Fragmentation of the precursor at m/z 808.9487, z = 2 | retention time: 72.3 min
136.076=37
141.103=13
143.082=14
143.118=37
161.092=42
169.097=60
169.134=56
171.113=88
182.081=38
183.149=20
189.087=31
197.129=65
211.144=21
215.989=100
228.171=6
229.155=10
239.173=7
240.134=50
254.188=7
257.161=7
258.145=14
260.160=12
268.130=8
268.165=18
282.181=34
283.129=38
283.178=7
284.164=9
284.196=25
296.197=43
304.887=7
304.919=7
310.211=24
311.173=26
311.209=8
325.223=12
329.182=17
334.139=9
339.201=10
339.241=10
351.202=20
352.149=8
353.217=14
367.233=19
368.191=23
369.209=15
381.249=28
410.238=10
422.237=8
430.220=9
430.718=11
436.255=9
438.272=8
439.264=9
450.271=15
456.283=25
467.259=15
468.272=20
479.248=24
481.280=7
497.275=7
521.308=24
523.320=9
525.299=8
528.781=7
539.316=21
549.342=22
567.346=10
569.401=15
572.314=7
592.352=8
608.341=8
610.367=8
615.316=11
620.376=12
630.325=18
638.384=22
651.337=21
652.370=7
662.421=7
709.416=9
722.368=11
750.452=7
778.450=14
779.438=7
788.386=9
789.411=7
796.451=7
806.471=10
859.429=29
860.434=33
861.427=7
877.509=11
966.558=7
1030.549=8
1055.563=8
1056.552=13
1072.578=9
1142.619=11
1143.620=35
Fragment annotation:
171.113	b2
240.134	b3-H2O
182.081	y1
283.129	y2
136.076	Y immonium
143.118	a2
282.181	internal API
381.249	internal APIV
311.173	b4-H2O
284.196	internal IVA
521.308	b6-H2O
310.211	internal PIV
638.384	b7
651.337	y6
539.316	b6
268.165	internal VAP
329.182	b4
369.209	internal SAPI
353.217	internal APAI
258.145	b3
778.450	b9-H2O
620.376	b7-H2O
722.368	y7
877.509	b10-H2O
339.201	internal VAPA
567.346	internal PIVASV
709.416	b8
352.149	y3-H2O
796.451	b9
966.558	b11
Peptide call: AVSAPIVASVAPAISTY [near certain]
Mods: none | Molecular formula: C74H121N17O23 | Calculated monoisotopic mass: 1615.8821 Da | Precursor mass error: +0.4 ppm | Backbone bonds with an ion: 11 of 16 | Neutral mass: 1615.883 Da | Residues whose order the peaks leave open: A1-V2, P5-I6, P12-S15

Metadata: The biological source of the sample is Hermetia illucens. The sample: material: whole larvae; time: fifth-instar larvae, 24 h after challenge; treatment: untreated control; extract: 8 M urea lysate, ultrafiltration filtrate (peptides). Protease digestion: not performed. MS/MS on Q Exactive HF-X, fragmentation by HCD.